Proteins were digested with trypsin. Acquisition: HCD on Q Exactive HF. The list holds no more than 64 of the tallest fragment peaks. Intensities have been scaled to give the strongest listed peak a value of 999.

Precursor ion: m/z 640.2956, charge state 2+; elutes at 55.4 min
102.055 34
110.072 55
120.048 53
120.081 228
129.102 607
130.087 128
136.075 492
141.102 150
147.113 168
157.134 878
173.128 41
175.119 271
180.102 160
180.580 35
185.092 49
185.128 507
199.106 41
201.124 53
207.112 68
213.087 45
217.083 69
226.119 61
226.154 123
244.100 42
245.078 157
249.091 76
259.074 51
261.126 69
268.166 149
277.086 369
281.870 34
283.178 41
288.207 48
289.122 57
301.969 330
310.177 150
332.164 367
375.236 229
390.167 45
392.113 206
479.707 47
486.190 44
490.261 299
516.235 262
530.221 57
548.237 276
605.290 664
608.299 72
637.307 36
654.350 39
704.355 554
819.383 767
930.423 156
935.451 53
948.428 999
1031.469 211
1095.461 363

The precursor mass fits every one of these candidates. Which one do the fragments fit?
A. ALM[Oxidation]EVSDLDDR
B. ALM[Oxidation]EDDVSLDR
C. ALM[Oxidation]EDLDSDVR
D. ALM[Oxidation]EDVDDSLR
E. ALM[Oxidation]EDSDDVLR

The answer is D. Matching b and y ions: 7 for A, 9 for B, 8 for C, 12 for D and 9 for E.

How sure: 99%
Fragment assignments:
- y1 +R, 175.119
- y2 +L, 288.207
- y3 +S, 375.236
- y4 +D, 490.261
- y5 +D, 605.290
- y6 +V, 704.355
- y7 +D, 819.383
- y8 +E, 948.428
- y9 +M[Oxidation], 1095.461
- y9²⁺, 548.237
- b2 +AL, 185.128
- b3 +M[Oxidation], 332.164
- y8-H2O, 930.423
- y9-CH4SO, 1031.469
- y9-CH4SO²⁺, 516.235
- b3-CH4SO, 268.166
- a2, 157.134
- parent-CH4SO²⁺, 608.299
- SL-CO internal, 173.128
- SL internal, 201.124
- ED-CO internal, 217.083
- ED internal, 245.078
- M[Oxidation]E-CO internal, 249.091
- M[Oxidation]E-H2O internal, 259.074
- LM[Oxidation] internal, 261.126
- M[Oxidation]E internal, 277.086
- LM[Oxidation]E internal, 390.167
- M[Oxidation]ED internal, 392.113
- imm(E), 102.055